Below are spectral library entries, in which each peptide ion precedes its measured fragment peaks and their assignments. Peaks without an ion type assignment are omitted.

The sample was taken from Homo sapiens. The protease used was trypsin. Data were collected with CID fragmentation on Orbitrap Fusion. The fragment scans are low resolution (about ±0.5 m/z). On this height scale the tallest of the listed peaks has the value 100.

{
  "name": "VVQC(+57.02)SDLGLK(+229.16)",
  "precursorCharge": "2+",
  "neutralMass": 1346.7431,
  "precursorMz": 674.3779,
  "masses": [327.11, 376.22, 487.28, 489.22, 546.34, 556.21, 566.29, 574.14, 575.20, 659.44, 665.53, 689.30, 774.36, 802.29, 831.35, 859.36, 861.42, 862.49, 954.30, 972.40, 973.45, 1021.43, 1149.53],
  "heights": [21, 99, 11, 31, 100, 10, 33, 15, 61, 28, 34, 18, 22, 51, 13, 21, 24, 12, 15, 69, 13, 39, 17],
  "label": ["b3", "y1", "b4", "y2", "y3", "b5-H2O", "y8-H2O^2", "b5", "y8^2", "y4", "precursor-H2O^2", "b6", "y5", "b7", "a8", "b8", "y6", "y6 isotope", "b9-H2O", "b9", "b9 isotope", "y7", "y8"]
}
ID confidence: confident

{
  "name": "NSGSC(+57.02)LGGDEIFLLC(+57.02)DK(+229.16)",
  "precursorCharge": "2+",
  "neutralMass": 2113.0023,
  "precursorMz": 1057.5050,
  "masses": [376.22, 491.29, 651.22, 659.25, 764.37, 848.23, 877.49, 977.23, 1000.34, 1024.51, 1073.31, 1090.29, 1137.54, 1237.49, 1266.68, 1332.46, 1350.46, 1381.67, 1438.65, 1445.60, 1463.57, 1495.70, 1608.89, 1738.74],
  "heights": [28, 16, 54, 14, 60, 20, 54, 15, 15, 100, 22, 21, 31, 24, 33, 17, 16, 19, 31, 18, 28, 83, 20, 17],
  "label": ["y1", "y2", "y3", "b7-NH3", "y4", "b9", "y5", "b10", "y16^2", "y6", "b11-NH3", "b11", "y7", "b12", "y8", "b13-H2O", "b13", "y9", "y10", "b14-H2O", "b14", "y11", "y12", "b16"]
}
ID confidence: confident

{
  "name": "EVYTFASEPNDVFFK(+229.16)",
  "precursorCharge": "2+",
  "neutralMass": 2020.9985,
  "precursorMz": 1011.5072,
  "masses": [376.31, 622.24, 640.20, 670.38, 780.37, 897.36, 909.37, 910.54, 927.43, 928.45, 1095.60, 1096.58, 1224.69, 1311.64, 1334.57, 1364.70, 1382.72, 1383.72, 1529.80, 1646.69],
  "heights": [8, 10, 8, 15, 9, 10, 29, 8, 22, 9, 100, 17, 23, 30, 9, 13, 12, 9, 8, 9],
  "label": ["y1", "b5-H2O", "b5", "y3", "b7-H2O", "y13^2", "b8-H2O", "b8-H2O isotope", "b8", "b8 isotope", "y7", "y7 isotope", "y8", "y9", "b12-H2O", "y10-H2O", "y10", "y10 isotope", "y11", "b14"]
}
ID confidence: confident